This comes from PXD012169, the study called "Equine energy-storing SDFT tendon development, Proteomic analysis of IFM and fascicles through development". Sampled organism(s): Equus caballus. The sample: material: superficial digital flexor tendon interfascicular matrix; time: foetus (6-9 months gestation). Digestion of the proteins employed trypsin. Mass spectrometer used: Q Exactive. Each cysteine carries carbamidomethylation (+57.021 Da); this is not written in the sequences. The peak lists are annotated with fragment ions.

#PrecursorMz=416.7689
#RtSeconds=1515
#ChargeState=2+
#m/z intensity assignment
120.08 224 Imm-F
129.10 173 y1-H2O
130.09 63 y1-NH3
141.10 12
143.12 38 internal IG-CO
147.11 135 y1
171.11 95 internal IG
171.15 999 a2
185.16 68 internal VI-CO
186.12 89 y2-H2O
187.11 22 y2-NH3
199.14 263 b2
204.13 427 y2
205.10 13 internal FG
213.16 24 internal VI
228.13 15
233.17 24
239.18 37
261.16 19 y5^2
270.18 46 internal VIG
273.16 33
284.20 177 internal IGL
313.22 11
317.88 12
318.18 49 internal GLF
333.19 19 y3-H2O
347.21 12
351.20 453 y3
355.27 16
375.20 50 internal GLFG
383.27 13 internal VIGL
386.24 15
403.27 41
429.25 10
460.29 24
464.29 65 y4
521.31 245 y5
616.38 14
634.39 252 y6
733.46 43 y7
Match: VVIGLFGK
Estimated probability: 99%
Other possibilities: n/a
Modifications: none
Elemental formula: C41H69N9O9
Monoisotopic mass: 831.5218 Da
Intensity explained: 94%
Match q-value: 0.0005
Protein: Peptidyl-prolyl cis-trans isomerase B (PPIB, F6X2E1)
Species: Equus caballus
Order not shown by the fragments: none